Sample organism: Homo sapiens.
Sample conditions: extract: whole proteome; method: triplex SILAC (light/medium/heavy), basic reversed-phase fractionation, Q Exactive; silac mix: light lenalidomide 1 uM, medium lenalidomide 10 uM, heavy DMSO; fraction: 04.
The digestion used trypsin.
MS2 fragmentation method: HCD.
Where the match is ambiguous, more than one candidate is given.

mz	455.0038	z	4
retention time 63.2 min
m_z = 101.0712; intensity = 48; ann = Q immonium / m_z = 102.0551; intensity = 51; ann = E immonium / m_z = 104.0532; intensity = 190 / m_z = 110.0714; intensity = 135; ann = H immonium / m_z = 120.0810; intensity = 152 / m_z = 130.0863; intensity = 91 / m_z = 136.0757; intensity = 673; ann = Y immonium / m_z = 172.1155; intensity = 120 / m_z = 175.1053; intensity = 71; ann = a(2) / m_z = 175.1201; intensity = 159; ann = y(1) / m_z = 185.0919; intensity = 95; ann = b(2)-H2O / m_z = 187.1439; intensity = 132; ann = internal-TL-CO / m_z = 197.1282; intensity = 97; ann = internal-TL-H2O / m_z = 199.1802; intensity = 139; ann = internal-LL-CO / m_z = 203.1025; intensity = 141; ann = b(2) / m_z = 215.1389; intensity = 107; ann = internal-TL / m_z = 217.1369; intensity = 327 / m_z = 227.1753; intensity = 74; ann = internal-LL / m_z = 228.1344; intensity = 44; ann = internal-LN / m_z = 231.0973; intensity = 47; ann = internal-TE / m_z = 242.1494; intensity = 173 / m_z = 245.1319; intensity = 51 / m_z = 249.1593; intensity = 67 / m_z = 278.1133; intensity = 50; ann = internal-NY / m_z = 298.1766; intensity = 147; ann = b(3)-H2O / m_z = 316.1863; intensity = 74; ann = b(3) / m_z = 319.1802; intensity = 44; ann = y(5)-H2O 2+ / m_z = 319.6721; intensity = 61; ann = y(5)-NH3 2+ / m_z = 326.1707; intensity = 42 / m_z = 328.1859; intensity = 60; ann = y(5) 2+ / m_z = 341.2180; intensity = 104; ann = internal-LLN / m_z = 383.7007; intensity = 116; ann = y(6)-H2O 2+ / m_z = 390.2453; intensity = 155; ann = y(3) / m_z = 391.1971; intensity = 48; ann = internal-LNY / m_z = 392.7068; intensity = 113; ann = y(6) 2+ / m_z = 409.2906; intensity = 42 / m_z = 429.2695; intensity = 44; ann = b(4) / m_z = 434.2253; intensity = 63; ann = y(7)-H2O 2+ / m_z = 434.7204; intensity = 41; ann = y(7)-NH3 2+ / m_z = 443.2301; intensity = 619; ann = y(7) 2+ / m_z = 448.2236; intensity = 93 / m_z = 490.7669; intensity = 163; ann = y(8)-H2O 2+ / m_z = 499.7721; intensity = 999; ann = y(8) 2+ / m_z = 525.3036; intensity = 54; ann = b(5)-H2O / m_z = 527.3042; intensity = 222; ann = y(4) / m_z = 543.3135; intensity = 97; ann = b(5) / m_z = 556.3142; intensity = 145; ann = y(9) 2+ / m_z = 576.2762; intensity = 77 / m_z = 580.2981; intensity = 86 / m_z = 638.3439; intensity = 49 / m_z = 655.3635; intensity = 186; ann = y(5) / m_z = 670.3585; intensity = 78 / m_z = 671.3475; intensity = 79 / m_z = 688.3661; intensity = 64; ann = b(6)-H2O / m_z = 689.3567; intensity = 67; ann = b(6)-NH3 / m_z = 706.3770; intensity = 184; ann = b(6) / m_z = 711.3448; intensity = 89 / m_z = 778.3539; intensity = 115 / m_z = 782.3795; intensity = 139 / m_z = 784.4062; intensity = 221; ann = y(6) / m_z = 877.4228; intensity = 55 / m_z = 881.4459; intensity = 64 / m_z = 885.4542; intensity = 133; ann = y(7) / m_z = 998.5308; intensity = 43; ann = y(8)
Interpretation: TTLLNYILTEQHSKR
Posterior probability: 0.99
Next best: -
Theoretical neutral mass: 1815.9843 Da | Share of listed intensity explained: 74% | Order not shown by the fragments: S13-K14